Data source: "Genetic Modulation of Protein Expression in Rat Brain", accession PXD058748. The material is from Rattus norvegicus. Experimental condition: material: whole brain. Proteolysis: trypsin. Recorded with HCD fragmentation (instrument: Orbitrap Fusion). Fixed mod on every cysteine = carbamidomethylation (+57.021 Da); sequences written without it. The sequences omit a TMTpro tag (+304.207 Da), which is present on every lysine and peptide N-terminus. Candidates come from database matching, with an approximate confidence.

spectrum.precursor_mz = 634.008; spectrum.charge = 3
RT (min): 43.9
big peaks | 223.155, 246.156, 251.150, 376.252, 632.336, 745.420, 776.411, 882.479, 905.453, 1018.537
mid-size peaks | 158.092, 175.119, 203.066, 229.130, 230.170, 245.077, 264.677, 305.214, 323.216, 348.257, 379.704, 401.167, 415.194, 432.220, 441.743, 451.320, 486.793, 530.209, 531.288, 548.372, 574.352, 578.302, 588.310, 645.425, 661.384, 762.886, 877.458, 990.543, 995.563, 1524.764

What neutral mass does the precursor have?
1899.002 Da, calculated as (m/z − 1.00728) × 3.

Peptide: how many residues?
It contains 15 residues.

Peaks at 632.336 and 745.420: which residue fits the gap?
That is a gap of 113.084, so it matches leucine or isoleucine (L/I) (residue mass 113.084).

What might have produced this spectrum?
APTSDEIHITVGEAR
ID confidence: confident

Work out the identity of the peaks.
158.092: y1-NH3; 175.119: y1; 203.066: internal SD; 223.155: internal IH-CO; 229.130: y2-NH3; 245.077: internal DE; 246.156: y2; 251.150: internal IH; 305.214: intact tag; 348.257: a1; 376.252: b1; 401.167: internal PTSD; 415.194: y4-NH3; 432.220: y4; 441.743: y8(2+); 530.209: internal PTSDE; 531.288: y5; 574.352: b3; 578.302: b8(2+); 632.336: y6; 661.384: b4; 745.420: y7; 762.886: y14(2+); 776.411: b5; 877.458: a6; 882.479: y8; 905.453: b6; 990.543: a7; 995.563: y9; 1018.537: b7; 1524.764: y14

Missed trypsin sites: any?
Missed sites: 0.

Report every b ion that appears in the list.
b1, b3, b4, b5, b6, b7 and b8.